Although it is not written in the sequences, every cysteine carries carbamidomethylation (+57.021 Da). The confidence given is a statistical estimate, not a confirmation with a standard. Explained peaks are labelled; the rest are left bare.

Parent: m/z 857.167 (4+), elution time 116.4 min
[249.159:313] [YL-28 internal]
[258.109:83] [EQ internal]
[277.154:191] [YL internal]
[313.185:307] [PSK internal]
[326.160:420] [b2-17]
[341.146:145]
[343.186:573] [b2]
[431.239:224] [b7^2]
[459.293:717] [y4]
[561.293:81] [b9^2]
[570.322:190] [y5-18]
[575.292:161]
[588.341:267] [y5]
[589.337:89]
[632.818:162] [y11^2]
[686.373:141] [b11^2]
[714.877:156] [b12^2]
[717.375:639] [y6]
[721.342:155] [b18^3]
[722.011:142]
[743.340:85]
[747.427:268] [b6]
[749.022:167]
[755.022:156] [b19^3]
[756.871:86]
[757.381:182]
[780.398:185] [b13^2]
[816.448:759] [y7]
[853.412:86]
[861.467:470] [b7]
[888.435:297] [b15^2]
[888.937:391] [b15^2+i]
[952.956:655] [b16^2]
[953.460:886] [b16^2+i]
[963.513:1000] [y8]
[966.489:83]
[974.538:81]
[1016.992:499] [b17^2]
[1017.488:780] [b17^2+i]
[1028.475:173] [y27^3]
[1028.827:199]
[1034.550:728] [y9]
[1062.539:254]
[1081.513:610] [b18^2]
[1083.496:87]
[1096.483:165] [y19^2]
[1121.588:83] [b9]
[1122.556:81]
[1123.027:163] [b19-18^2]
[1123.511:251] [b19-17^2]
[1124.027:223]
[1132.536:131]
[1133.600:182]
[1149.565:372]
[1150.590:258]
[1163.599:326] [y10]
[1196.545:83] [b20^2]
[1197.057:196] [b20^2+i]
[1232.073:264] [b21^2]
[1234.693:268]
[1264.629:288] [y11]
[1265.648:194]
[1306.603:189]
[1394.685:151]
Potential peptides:
#1 WRPPPLNPYLHGMSEEQETEAFVEEPSKK | high, 99%
From protein: U2 snRNP-associated SURP motif-containing protein (U2SURP, O15042) | Residues: 503-531 | Neutral mass: 3424.639 Da

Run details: This one is from Homo sapiens. Spectra were acquired by HCD fragmentation.